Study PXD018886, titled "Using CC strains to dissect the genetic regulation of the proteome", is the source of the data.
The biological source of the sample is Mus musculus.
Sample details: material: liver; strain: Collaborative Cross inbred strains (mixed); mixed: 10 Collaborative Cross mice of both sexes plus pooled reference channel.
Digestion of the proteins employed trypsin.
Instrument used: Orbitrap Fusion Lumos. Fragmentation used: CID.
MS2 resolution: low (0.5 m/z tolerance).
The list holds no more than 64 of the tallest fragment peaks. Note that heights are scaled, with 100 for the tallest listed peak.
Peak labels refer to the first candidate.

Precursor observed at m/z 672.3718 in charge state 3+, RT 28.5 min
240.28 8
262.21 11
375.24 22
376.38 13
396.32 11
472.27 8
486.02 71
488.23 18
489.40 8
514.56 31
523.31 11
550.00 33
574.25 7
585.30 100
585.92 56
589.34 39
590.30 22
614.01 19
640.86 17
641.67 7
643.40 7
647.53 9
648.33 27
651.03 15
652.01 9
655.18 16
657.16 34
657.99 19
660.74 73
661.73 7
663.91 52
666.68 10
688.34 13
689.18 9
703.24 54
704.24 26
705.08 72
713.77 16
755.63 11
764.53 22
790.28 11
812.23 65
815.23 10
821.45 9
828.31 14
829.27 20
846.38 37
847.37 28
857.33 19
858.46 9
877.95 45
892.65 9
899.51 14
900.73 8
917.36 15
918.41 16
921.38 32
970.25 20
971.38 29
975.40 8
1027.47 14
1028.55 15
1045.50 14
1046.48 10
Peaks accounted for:
- y2, 262.21
- y3, 375.24
- y4, 488.23
- y10++, 523.31
- b8++, 550.00
- b3, 574.25
- b9++, 585.30
- y5, 589.34
- b10++, 614.01
- y13++, 657.16
- parent-H2O+++, 666.68
- y6, 688.34
- b4, 703.24
- b4 isotope, 704.24
- b12-H2O++, 705.08
- b12++, 713.77
- b13++, 764.53
- y8, 846.38
- b6, 857.33
- b6 isotope, 858.46
- b15++, 877.95
- y9, 917.36
- b16++, 921.38
- b7, 970.25
- y10, 1045.50
- y10 isotope, 1046.48
Best candidate: [TMT6plex]-DTQEPGIQAGTVTIISR (almost certain)
Modifications: a TMT 6/10/11-plex tag on the N-terminus
Theoretical neutral mass: 2014.0898 Da
From protein: Nectin-2 (Nectin2, P32507)
Residues: 197-213
Protein's organism: Mus musculus
Observed mass: 2014.094 Da
Residues whose order the peaks leave open: D1-Q3, P5-G6